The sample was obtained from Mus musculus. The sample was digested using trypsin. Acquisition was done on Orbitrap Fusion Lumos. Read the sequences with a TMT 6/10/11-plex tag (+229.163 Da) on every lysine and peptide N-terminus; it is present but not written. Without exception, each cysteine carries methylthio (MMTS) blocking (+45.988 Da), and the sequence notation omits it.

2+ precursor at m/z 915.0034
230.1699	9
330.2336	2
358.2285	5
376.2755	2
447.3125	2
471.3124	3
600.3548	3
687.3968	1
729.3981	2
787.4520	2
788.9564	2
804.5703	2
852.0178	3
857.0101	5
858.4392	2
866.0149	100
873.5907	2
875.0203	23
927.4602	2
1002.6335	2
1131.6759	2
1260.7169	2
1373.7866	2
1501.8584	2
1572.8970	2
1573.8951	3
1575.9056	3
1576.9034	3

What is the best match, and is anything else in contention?
QLEEES(ph)KAK - 99%

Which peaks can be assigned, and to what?
866.0149: parent-H3PO4²⁺; 230.1699: cleaved tag; 358.2285: b1; 600.3548: b3; 471.3124: b2; 873.5907: y4-H3PO4; 376.2755: y1; 804.5703: y3; 927.4602: b6-H3PO4; 1002.6335: y5-H3PO4; 729.3981: b4; 1260.7169: y7-H3PO4; 1131.6759: y6-H3PO4; 858.4392: b5; 330.2336: a1; 447.3125: y2

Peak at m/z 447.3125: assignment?
m/z 447.3125 is due to y2, that is, the last 2 residues (AK), charge 1+.